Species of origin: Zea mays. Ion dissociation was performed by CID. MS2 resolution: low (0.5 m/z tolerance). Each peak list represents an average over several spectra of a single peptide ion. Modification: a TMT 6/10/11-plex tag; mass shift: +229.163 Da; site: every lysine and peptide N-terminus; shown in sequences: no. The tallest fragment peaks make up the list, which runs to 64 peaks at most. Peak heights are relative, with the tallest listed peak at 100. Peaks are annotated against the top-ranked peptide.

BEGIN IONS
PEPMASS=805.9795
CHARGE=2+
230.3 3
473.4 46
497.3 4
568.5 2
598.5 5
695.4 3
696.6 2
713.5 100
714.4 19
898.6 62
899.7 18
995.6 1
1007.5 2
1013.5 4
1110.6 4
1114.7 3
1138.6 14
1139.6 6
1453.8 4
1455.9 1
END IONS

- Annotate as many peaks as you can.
  b(5) 713.5 | y(6) 898.6 | y(2) 473.4 | y(6) 13C 899.7 | b(9) 1138.6 | b(9) 13C 1139.6 | b(4) 598.5 | b(3) 497.3 | a(9) 1110.6 | y(7) 1013.5 | b(5)-H2O 695.4 | y(8) 1114.7 | b(8)-H2O 1007.5 | y(3)-H2O 568.5 | y(7)-H2O 995.6

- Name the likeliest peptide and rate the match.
  - GPITDPSQLPK 99%

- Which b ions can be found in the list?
  b3, b4, b5 and b9.